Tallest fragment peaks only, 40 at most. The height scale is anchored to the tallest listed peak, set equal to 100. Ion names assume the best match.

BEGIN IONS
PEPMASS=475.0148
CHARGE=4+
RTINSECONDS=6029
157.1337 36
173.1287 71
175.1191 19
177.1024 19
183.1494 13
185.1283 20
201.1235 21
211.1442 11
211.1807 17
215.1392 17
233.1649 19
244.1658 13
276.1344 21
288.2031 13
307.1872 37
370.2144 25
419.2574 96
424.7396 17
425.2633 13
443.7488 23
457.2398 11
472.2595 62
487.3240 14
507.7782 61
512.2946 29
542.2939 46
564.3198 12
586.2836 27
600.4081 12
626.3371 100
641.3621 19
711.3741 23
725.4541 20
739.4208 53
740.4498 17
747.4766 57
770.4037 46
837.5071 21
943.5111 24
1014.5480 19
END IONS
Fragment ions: 626.3371 [y5]; 472.2595 [y8^2]; 507.7782 [y9^2]; 739.4208 [y6]; 770.4037 [b7]; 542.2939 [b5]; 157.1337 [a2]; 512.2946 [y4]; 370.2144 [y6^2]; 943.5111 [y8]; 443.7488 [y7^2]; 276.1344 [int(AGF)]; 185.1283 [b2]; 1014.5480 [y9]; 641.3621 [b6]; 175.1191 [y1]; 425.2633 [y3]; 288.2031 [y2]; 564.3198 [y10^2]; 457.2398 [int(KNDV)]
Interpretation: AIKNDVEIAGFINSHIR
Probability: 99%
Next best: n/a
Modifications: none | Monoisotopic mass: 1896.0217 Da | Precursor mass error: +4.4 ppm | Share of listed intensity explained: 55% | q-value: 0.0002 | From protein: Xaa-Pro aminopeptidase ApepP (ApepP, Q9VJG0) | Residues: 312-328 | Protein's organism: Drosophila melanogaster | Observed mass: 1896.030 Da

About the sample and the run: Sampled organism(s): Drosophila melanogaster. The sample: strain: S2R+; material: cells; silac mix: Hakai knockdown (heavy) vs lacZ control knockdown (light), forward. The peptides result from digestion with trypsin. Fragmentation was carried out by HCD, with Q Exactive Plus as the instrument.